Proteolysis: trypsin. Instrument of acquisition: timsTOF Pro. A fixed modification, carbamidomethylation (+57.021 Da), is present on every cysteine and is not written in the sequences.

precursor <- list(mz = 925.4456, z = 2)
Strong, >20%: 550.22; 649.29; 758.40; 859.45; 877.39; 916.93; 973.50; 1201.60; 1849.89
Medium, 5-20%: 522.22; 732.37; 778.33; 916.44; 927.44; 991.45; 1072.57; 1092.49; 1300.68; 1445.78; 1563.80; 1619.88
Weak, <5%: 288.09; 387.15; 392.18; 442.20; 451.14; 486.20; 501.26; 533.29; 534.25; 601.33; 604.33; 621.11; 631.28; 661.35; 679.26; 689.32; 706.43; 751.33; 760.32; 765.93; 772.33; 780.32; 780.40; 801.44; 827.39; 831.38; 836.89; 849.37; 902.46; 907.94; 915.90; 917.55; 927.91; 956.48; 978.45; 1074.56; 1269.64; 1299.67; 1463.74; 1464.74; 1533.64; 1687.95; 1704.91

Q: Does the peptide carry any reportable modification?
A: The answer is no.

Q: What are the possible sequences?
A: DGDVYVEVNTPGASEAVK
ID confidence: confident, 99%
Not ruled out: n/a

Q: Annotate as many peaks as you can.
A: b4 = 387.15, internal-YVE = 392.18, a5 = 522.22, y5 = 533.29, b5 = 550.22, y6 = 604.33, b6-18 = 631.28, b6 = 649.29, y7 = 661.35, y14^2+ = 732.37, y8 = 758.40, b7-18 = 760.32, b7 = 778.33, y9 = 859.45, b8 = 877.39, prec-18^2+ = 916.44, prec-17^2+ = 916.93, y10-17 = 956.48, y10 = 973.50, b9 = 991.45, y11 = 1072.57, b10 = 1092.49, y12 = 1201.60, y13 = 1300.68, y14 = 1463.74, y14 M+1 = 1464.74, prec = 1849.89